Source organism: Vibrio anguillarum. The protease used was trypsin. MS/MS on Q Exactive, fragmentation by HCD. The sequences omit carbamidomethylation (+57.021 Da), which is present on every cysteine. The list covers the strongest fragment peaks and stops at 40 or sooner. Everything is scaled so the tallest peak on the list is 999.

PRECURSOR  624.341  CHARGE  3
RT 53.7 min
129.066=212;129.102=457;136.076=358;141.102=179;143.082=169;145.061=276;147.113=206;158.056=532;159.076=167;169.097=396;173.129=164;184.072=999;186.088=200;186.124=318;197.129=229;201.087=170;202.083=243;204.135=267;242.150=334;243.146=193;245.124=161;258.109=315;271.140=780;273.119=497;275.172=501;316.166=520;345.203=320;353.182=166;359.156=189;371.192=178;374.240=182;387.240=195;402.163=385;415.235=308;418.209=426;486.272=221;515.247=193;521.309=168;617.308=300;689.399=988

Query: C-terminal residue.
K, that is, lysine.

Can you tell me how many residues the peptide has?
19 residues in total.

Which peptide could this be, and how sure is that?
[Carbamyl]-TGAEIQIAAANVPAFVAGK
P(correct): 90%
Alternative assignments: none

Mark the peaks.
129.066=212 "int. GA";129.102=457 "y1-H2O";136.076=358 "unassigned";141.102=179 "int. PA-CO";143.082=169 "int. AA";145.061=276 "b1";147.113=206 "y1";158.056=532 "unassigned";159.076=167 "unassigned";169.097=396 "int. PA";173.129=164 "unassigned";184.072=999 "b2-H2O";186.088=200 "int. AN";186.124=318 "y2-H2O";197.129=229 "int. VP";201.087=170 "int. AE";202.083=243 "b2";204.135=267 "y2";242.150=334 "int. IQ";243.146=193 "unassigned";245.124=161 "a3";258.109=315 "int. GAE";271.140=780 "unassigned";273.119=497 "b3";275.172=501 "y3";316.166=520 "int. PAF";345.203=320 "y7²⁺";353.182=166 "int. EIQ-H2O";359.156=189 "unassigned";371.192=178 "int. EIQ";374.240=182 "y4";387.240=195 "unassigned";402.163=385 "b4";415.235=308 "int. VPAF";418.209=426 "unassigned";486.272=221 "int. PAFVA";515.247=193 "b5";521.309=168 "y5";617.308=300 "unassigned";689.399=988 "y7"

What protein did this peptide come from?
DNA-binding protein HU-alpha (hupA, A0A191W6X7), residues 65 to 83.

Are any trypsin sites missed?
None.

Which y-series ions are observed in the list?
y1, y2, y3, y4, y5 and y7.